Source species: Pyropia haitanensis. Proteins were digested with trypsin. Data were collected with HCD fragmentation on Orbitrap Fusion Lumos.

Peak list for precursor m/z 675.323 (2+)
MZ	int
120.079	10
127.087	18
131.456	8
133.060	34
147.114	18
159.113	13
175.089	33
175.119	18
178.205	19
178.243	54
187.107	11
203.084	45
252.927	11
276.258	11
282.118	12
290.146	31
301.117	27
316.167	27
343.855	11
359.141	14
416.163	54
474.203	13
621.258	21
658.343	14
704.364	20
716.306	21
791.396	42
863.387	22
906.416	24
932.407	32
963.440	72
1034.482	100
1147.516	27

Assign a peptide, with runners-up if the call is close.
1. AMIAGDSSVLDDR, confident

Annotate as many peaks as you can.
159.113 = int. SV-CO | 175.089 = a2 | 175.119 = y1 | 187.107 = int. SV | 203.084 = b2 | 290.146 = y2 | 316.167 = b3 | 704.364 = y6 | 791.396 = y7 | 906.416 = y8 | 963.440 = y9 | 1034.482 = y10

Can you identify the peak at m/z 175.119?
m/z 175.119 is assigned as y1, that is, the last residue (R), charge 1+.

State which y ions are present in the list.
y1, y2, y6, y7, y8, y9 and y10.

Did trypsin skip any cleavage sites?
None.

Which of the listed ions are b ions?
b2 and b3.